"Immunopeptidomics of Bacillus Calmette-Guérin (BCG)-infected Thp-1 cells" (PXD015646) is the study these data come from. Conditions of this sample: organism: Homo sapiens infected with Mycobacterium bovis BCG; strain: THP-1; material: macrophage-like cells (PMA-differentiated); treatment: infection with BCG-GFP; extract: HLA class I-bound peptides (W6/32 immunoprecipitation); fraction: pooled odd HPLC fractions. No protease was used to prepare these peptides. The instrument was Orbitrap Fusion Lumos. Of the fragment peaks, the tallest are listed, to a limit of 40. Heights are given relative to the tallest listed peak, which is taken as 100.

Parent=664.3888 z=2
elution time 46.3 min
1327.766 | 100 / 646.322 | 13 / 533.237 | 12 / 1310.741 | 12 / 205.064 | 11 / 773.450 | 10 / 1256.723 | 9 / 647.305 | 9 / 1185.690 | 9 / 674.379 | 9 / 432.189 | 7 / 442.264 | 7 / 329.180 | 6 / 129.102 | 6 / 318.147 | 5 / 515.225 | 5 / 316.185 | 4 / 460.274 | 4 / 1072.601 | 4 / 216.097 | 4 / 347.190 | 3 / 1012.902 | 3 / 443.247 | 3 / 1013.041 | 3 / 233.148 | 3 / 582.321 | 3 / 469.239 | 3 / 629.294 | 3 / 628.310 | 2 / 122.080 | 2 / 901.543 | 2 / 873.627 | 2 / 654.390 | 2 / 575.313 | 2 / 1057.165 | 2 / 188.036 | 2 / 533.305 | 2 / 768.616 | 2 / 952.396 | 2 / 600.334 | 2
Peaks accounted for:
| m/z | ion |
|---|---|
| 575.313 | y5+ |
| 674.379 | y6+ +V |
| 773.450 | y7+ +V |
| 901.543 | y8+ +K |
| 1072.601 | y10+ +GN |
| 1185.690 | y11+ +L |
| 1256.723 | y12+ +A |
| 654.390 | b7+ |
| 329.180 | y6-NH3++ |
| 1327.766 | precursor+ |
Peptide call: AALGNKVVESLRA (prob. 99%)
Monoisotopic mass: 1326.7619 Da
Bonds covered: 7 of 12
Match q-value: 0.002
Source protein: Interleukin enhancer-binding factor 2 (ILF2, Q12905)